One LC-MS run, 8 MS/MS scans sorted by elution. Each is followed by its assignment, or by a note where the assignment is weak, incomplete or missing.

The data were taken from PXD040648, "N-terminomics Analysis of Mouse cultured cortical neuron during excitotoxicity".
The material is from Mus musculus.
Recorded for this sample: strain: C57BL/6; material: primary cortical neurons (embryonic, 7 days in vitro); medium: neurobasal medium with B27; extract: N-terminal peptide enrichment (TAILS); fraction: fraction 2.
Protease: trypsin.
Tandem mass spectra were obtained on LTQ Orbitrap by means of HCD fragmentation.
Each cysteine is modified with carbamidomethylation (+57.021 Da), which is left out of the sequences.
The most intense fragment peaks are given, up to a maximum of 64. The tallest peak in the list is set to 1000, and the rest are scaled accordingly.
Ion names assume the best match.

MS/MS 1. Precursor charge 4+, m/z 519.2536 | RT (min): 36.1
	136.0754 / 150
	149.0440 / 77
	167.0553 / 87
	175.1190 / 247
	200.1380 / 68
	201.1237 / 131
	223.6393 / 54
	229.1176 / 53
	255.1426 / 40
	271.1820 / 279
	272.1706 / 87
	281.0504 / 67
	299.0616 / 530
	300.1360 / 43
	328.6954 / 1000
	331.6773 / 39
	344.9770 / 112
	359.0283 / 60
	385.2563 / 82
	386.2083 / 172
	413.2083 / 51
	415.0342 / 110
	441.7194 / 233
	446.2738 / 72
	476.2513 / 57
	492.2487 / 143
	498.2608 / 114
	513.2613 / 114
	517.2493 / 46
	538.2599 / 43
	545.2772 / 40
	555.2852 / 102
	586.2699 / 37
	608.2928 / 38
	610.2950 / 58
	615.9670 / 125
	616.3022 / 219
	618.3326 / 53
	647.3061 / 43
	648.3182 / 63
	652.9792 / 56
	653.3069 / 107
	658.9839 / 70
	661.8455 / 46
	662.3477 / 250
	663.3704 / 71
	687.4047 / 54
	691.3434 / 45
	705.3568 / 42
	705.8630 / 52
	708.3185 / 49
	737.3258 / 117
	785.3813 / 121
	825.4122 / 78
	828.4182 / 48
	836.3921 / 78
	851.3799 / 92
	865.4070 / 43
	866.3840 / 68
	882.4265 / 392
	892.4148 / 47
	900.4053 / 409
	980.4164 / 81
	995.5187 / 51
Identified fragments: immonium Y = 136.0754, y1 = 175.1190, a2 = 201.1237, y3++ = 223.6393, b2 = 229.1176, y5++ = 331.6773, y6++ = 413.2083, y7++ = 441.7194, y3 = 446.2738, y8++ = 498.2608, b4 = 545.2772, y9++ = 555.2852, y15+++ = 615.9670, b5 = 616.3022, y11++ = 648.3182, y16+++ = 658.9839, y5 = 662.3477, y6 = 825.4122, b7 = 836.3921, y7-NH3 = 865.4070, y7 = 882.4265, y8 = 995.5187
Peptide: VECK(+28.03)AYGENIGYSEK(+28.03)DR
Match probability: 90%
Mods: dimethylation on K4 and dimethylation on K15
Backbone bonds with an ion: 13 of 16
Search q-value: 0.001

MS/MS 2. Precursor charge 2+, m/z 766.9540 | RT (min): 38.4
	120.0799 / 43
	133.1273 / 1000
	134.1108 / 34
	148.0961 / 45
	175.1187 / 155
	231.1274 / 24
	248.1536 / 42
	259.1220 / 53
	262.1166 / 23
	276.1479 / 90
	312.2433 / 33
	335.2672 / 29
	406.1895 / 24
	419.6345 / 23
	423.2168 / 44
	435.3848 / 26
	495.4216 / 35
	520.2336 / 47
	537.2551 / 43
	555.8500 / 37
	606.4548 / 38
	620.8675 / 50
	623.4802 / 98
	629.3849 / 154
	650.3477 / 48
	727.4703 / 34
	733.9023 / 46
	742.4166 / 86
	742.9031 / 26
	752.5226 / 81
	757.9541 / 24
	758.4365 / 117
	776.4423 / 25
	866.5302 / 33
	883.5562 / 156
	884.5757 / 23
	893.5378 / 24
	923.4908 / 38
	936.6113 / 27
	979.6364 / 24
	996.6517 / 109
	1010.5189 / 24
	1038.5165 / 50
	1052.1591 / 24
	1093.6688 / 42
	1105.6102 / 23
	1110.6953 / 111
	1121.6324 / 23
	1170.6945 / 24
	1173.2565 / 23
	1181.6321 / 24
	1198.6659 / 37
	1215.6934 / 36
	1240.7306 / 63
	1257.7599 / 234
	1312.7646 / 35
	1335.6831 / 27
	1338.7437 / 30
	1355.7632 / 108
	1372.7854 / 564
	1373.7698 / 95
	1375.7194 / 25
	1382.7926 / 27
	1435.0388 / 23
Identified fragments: immonium F = 120.0799, a1 = 133.1273, y1 = 175.1187, a2 = 248.1536, b2-NH3 = 259.1220, FN internal = 262.1166, b2 = 276.1479, y2 = 335.2672, b3-NH3 = 406.1895, b3 = 423.2168, y3 = 495.4216, b4-NH3 = 520.2336, b4 = 537.2551, y8++ = 555.8500, y4-NH3 = 606.4548, y9-NH3++ = 620.8675, y4 = 623.4802, y9++ = 629.3849, b5 = 650.3477, y5 = 752.5226, prec-H2O++ = 757.9541, prec-NH3++ = 758.4365, y6-NH3 = 866.5302, y6 = 883.5562, y7-NH3 = 979.6364, y7 = 996.6517, y8-NH3 = 1093.6688, y8 = 1110.6953, y9-NH3 = 1240.7306, y9 = 1257.7599, y10-NH3 = 1355.7632, y10 = 1372.7854
Peptide: (+32.06)-QDFNLMEQK(+32.06)K(+32.06)R
Match probability: 90%
Mods: a deuterated dimethyl label on the N-terminus, a deuterated dimethyl label on K9 and a deuterated dimethyl label on K10
Backbone bonds with an ion: 10 of 10
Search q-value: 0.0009

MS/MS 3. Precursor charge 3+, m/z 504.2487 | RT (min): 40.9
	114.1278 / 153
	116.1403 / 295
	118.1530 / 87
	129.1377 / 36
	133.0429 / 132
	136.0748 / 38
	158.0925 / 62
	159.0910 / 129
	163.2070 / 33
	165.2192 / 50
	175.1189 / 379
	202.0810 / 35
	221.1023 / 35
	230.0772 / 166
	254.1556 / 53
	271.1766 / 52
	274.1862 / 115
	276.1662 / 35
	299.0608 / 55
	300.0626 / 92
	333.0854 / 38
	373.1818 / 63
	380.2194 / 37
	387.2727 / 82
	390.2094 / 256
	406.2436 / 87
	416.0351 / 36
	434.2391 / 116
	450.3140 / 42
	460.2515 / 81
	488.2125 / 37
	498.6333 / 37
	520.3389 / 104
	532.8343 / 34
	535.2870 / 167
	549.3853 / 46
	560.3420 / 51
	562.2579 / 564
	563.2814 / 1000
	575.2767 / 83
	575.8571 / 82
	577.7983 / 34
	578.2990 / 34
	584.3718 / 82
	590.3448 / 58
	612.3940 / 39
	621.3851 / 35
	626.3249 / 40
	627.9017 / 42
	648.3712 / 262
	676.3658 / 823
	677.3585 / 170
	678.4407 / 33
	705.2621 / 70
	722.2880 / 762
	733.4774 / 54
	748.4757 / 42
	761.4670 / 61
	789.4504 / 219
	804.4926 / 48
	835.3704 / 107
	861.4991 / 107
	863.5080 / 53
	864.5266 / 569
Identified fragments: a1 = 129.1377, immonium C(cam) = 133.0429, immonium Y = 136.0748, y1-NH3 = 158.0925, y1 = 175.1189, DN-CO internal = 202.0810, DN internal = 230.0772, b2 = 271.1766, y2 = 276.1662, CGD internal = 333.0854, y3-NH3 = 373.1818, y3 = 390.2094, a3 = 406.2436, b3 = 434.2391, y4-NH3 = 488.2125, a4 = 535.2870, y5 = 562.2579, b4 = 563.2814, a5 = 648.3712, b5 = 676.3658, y6-NH3 = 705.2621, y6 = 722.2880, b6 = 789.4504, y7 = 835.3704
Peptide: K(+28.03)NYELLCGDNTR
Match probability: 85%
Alternatives: something unlisted (15%)
Mods: dimethylation on K1
Backbone bonds with an ion: 9 of 11
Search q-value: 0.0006

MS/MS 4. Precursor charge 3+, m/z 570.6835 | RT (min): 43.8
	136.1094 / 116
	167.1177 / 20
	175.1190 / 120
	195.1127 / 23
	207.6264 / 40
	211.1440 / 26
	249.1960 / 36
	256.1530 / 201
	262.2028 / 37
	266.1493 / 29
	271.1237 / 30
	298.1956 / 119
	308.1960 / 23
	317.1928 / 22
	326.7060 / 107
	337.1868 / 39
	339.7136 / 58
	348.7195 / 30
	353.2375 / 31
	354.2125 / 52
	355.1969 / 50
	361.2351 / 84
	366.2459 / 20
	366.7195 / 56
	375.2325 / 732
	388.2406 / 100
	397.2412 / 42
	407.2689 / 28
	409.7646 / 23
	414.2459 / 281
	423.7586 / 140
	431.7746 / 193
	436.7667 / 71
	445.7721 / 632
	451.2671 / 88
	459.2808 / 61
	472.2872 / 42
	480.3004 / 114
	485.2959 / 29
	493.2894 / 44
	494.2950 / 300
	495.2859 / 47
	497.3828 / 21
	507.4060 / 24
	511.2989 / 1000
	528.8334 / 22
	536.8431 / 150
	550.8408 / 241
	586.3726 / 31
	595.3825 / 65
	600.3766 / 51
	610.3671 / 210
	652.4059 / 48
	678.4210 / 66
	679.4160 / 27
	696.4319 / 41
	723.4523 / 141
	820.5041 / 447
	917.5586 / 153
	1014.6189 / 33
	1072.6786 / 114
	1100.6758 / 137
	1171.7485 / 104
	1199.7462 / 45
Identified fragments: a1 = 136.1094, PP-CO internal = 167.1177, y1 = 175.1190, PP internal = 195.1127, y4++ = 207.6264, PL internal = 211.1440, y5++ = 256.1530, PPA internal = 266.1493, b4++ = 298.1956, PPL internal = 308.1960, y3 = 317.1928, PPAA internal = 337.1868, b5-H2O++ = 339.7136, b5++ = 348.7195, b6-H2O++ = 388.2406, b6++ = 397.2412, y4 = 414.2459, b7-H2O++ = 436.7667, b7++ = 445.7721, y9++ = 459.2808, b8-H2O++ = 485.2959, b8++ = 494.2950, y5 = 511.2989, b9++ = 550.8408, b4 = 595.3825, b10++ = 600.3766, y6 = 610.3671, b5-H2O = 678.4210, b5 = 696.4319, y7 = 723.4523, y8 = 820.5041, y9 = 917.5586, y10 = 1014.6189, a9 = 1072.6786, b9 = 1100.6758, a10 = 1171.7485, b10 = 1199.7462
Peptide: (+32.06)-MRK(+32.06)DTPPPLVPPAAR
Match probability: 90%
Mods: a deuterated dimethyl label on the N-terminus and a deuterated dimethyl label on K3
Backbone bonds with an ion: 10 of 14
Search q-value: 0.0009

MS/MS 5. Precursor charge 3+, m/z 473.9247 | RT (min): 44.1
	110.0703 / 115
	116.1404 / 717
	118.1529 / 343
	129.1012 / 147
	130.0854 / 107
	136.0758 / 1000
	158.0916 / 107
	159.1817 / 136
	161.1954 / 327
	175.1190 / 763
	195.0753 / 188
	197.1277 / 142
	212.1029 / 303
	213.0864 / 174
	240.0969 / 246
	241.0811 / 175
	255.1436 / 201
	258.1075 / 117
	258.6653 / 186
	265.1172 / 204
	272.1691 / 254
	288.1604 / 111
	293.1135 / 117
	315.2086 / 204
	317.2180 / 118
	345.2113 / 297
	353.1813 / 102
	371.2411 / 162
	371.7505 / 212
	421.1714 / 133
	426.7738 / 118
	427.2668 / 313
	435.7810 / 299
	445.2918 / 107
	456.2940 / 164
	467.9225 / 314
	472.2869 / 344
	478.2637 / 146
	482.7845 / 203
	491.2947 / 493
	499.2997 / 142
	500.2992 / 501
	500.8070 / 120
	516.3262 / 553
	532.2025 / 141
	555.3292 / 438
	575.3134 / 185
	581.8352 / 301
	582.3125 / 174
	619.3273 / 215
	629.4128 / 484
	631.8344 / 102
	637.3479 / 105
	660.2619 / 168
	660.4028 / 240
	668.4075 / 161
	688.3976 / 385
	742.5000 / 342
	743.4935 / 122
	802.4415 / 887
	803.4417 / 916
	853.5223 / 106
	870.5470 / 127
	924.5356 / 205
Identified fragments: immonium Y = 136.0758, y1-NH3 = 158.0916, y1 = 175.1190, b2-H2O = 240.0969, b2-NH3 = 241.0811, b2 = 258.1075, y4++ = 258.6653, EY-CO internal = 265.1172, EY internal = 293.1135, y5++ = 315.2086, y6++ = 371.7505, b3 = 421.1714, y7-NH3++ = 427.2668, y7++ = 435.7810, y3 = 445.2918, prec-H2O+++ = 467.9225, y8-H2O++ = 491.2947, y4-NH3 = 499.2997, y8++ = 500.2992, y4 = 516.3262, b4-H2O = 532.2025, y9++ = 581.8352, y5 = 629.4128, y10-H2O++ = 637.3479, b5-H2O = 660.2619, y6 = 742.5000, y7-NH3 = 853.5223, y7 = 870.5470
Peptide: QEYEQLIAK(+28.03)NR
Match probability: 85%
Alternatives: something unlisted (15%)
Mods: dimethylation on K9
Backbone bonds with an ion: 8 of 10
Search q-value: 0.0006

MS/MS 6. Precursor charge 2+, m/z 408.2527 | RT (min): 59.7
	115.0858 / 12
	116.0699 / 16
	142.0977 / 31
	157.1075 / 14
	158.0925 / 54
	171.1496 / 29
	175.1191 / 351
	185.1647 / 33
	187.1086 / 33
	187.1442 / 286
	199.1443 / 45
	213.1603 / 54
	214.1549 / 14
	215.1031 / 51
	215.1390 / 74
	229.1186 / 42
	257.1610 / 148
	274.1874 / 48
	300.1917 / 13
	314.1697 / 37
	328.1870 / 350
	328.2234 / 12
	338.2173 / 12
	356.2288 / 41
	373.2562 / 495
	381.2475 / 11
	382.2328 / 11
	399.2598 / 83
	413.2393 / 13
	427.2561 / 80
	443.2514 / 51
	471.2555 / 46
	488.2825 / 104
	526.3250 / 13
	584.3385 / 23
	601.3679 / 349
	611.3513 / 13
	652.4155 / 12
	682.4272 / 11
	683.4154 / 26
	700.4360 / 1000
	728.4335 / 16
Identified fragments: y1-H2O = 157.1075, y1-NH3 = 158.0925, y1 = 175.1191, a2 = 187.1442, b2 = 215.1390, LAE internal = 314.1697, b3 = 328.2234, b4-H2O = 381.2475, b4 = 399.2598, LLAE internal = 427.2561, y4-NH3 = 471.2555, y4 = 488.2825, y5-NH3 = 584.3385, y5 = 601.3679
Peptide: TLLAELR
Match probability: 45%
Alternatives: (+28.03)-SVLEAIR (5%); (+28.03)-SVLEALR (5%); something unlisted (45%)

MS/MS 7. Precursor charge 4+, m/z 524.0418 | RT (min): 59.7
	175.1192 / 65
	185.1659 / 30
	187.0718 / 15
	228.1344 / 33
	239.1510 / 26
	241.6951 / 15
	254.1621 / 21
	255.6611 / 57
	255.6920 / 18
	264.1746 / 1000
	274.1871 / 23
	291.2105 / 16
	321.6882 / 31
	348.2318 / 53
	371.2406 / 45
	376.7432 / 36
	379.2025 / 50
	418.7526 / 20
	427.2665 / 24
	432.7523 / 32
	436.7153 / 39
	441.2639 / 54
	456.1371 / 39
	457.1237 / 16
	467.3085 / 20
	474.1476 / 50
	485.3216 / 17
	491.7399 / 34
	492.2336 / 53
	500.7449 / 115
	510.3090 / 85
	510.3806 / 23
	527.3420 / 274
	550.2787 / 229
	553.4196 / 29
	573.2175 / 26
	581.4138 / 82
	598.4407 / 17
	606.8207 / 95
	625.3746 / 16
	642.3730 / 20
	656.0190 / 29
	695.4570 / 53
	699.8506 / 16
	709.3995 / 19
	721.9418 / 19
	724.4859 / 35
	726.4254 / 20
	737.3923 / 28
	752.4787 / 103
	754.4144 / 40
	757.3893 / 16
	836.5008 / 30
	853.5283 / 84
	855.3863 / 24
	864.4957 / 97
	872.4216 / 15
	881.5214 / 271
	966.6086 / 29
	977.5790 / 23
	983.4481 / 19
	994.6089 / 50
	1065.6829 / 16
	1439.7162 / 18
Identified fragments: y1 = 175.1192, GE internal = 187.0718, VQ internal = 228.1344, PR internal = 254.1621, y4-NH3++ = 255.6611, b4++ = 255.6920, y4++ = 264.1746, y2 = 274.1871, b5++ = 291.2105, y5++ = 321.6882, b6++ = 348.2318, b7++ = 376.7432, y6++ = 379.2025, b8-NH3++ = 432.7523, y7++ = 436.7153, b8++ = 441.2639, QDDD internal = 474.1476, y8-H2O++ = 491.7399, y8-NH3++ = 492.2336, y8++ = 500.7449, b4 = 510.3806, y4 = 527.3420, y9++ = 550.2787, a5 = 553.4196, b5 = 581.4138, y10++ = 606.8207, y5 = 642.3730, y17+++ = 656.0190, b6 = 695.4570, y12++ = 699.8506, a7 = 724.4859, b7 = 752.4787, y6 = 757.3893, a8 = 853.5283, b8-NH3 = 864.4957, y7 = 872.4216, b8 = 881.5214, a9 = 966.6086, b9-NH3 = 977.5790, y8-NH3 = 983.4481, b9 = 994.6089
Peptide: (+28.03)-VRILANGEIVQDDDPRVR
Match probability: 90%
Mods: dimethylation on the N-terminus
Backbone bonds with an ion: 14 of 17
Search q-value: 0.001

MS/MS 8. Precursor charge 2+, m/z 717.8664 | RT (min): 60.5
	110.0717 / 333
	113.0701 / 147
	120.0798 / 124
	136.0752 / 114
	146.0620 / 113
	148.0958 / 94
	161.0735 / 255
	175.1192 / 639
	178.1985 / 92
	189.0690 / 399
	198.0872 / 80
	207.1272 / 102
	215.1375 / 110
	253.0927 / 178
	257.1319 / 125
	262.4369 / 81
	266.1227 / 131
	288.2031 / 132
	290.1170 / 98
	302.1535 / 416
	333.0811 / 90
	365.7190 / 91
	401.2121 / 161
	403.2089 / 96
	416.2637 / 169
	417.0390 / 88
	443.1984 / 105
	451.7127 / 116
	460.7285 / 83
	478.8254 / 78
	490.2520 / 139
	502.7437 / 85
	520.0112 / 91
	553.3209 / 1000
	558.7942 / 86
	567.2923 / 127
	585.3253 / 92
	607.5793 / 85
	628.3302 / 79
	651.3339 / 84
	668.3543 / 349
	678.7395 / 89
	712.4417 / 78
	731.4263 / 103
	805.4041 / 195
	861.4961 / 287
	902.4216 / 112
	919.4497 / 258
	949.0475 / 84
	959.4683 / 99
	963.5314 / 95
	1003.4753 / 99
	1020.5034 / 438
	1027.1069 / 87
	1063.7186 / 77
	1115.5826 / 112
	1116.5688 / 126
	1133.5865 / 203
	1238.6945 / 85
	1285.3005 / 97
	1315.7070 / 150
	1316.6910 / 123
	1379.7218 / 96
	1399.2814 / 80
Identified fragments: immonium H = 110.0717, a2 = 161.0735, y1 = 175.1192, b2 = 189.0690, LT internal = 215.1375, HD internal = 253.0927, HQ internal = 266.1227, y2 = 288.2031, b3 = 302.1535, y6++ = 403.2089, y3 = 416.2637, y7-NH3++ = 451.7127, y4 = 553.3209, y9++ = 567.2923, y5-NH3 = 651.3339, y5 = 668.3543, y6 = 805.4041, y7-NH3 = 902.4216, y7 = 919.4497, y8-NH3 = 1003.4753, y8 = 1020.5034, y9-H2O = 1115.5826, y9-NH3 = 1116.5688, y9 = 1133.5865
Peptide: GMILTNHDHQIR
Match probability: 99%
Mods: none
Backbone bonds with an ion: 10 of 11
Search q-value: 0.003
Specificity: one end was not made by the enzyme